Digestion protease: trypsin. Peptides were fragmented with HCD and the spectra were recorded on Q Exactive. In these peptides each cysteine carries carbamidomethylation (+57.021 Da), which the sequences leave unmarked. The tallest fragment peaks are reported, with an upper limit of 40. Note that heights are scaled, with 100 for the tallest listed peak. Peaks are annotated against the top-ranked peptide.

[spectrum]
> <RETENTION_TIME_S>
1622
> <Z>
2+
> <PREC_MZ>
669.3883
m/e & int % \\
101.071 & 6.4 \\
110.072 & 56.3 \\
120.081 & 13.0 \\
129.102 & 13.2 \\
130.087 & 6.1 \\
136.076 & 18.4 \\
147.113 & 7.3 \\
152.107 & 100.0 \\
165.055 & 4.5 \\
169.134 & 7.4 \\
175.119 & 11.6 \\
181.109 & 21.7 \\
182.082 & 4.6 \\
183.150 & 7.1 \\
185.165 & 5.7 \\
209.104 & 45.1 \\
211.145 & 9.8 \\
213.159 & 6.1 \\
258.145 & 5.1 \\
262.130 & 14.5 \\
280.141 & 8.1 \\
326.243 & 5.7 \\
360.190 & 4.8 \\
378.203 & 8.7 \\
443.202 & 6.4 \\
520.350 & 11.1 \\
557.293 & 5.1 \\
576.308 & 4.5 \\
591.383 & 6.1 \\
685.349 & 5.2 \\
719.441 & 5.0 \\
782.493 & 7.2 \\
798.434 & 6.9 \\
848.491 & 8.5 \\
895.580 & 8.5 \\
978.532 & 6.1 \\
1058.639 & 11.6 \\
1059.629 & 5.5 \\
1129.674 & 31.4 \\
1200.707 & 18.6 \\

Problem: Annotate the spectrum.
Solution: 175.119 -> y1 +R; 782.493 -> y6; 895.580 -> y7 +I; 1058.639 -> y8 +Y; 1129.674 -> y9 +A; 1200.707 -> y10 +A; 209.104 -> b2 +HA; 280.141 -> b3 +A; 443.202 -> b4 +Y; 262.130 -> b3-H2O; 181.109 -> a2; 101.071 -> imm. Q; 110.072 -> imm. H; 136.076 -> imm. Y

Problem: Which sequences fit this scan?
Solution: HAAYIQK(+68.03)ILGR
Assignment confidence: 0.99
Runners-up: none

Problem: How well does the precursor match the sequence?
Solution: A theoretical m/z of 669.3881 puts the error at +0.4 ppm.